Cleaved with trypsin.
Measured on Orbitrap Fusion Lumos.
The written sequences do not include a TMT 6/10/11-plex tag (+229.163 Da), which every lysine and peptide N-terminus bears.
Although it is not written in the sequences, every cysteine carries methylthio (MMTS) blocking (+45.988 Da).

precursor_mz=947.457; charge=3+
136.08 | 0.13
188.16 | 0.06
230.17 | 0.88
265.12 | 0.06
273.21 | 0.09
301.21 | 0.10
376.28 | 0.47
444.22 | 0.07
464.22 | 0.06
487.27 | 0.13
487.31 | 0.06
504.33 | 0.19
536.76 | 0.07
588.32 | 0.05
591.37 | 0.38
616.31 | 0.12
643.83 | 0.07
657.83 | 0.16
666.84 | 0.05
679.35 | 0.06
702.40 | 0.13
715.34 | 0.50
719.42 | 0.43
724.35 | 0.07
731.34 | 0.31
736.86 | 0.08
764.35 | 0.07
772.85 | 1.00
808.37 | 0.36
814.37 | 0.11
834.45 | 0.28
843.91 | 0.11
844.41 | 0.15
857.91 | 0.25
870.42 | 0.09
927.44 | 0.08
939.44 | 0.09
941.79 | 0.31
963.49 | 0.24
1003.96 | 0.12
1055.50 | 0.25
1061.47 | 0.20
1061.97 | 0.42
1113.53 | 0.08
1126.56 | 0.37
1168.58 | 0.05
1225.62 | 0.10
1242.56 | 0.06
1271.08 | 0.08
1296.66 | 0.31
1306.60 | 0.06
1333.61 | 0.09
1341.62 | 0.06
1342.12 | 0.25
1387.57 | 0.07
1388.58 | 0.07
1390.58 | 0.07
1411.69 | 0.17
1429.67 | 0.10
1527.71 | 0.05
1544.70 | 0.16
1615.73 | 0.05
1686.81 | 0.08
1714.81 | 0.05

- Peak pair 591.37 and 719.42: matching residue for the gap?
  The gap comes to 128.05. The residue that fits is glutamine (Q), residue mass 128.06.

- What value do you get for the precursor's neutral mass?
  M = (m/z − 1.00728) × 3 = 2839.349 Da.

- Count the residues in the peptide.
  21 residues long.

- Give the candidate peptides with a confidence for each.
  AGEEDRGQLEDDAVYEDQSQK (99%)

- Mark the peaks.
  772.85 [b12 2+], 230.17 [whole tag], 715.34 [b11 2+], 376.28 [y1], 719.42 [y4], 1061.97 [b17 2+ iso1], 591.37 [y3], 1126.56 [y7], 808.37 [b13 2+], 731.34 [b5], 941.79 [precursor-NH3 3+], 1296.66 [y9], 834.45 [y5], 857.91 [b14 2+], 963.49 [y6], 1061.47 [b17 2+], 504.33 [y2], 1411.69 [y10], 1544.70 [b12], 657.83 [b10 2+], 136.08 [Y immonium], 487.27 [b3], 702.40 [y4-NH3], 1003.96 [b16 2+], 616.31 [b4], 1429.67 [b11], 301.21 [b1], 1225.62 [y8], 870.42 [b6-NH3], 273.21 [a1], 939.44 [b15 2+], 927.44 [b7-NH3], 1686.81 [a14], 764.35 [b12-NH3 2+], 444.22 [b6 2+], 536.76 [b8 2+], 464.22 [b7-NH3 2+], 487.31 [y2-NH3], 1714.81 [b14], 1168.58 [b9-NH3], 588.32 [a4], 1615.73 [b13]

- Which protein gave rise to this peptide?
  LIM domain only 7 (Lmo7, A0AAQ4VMW3), residues 1325 to 1345.

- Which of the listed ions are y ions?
  y1, y2, y3, y4, y5, y6, y7, y8, y9 and y10.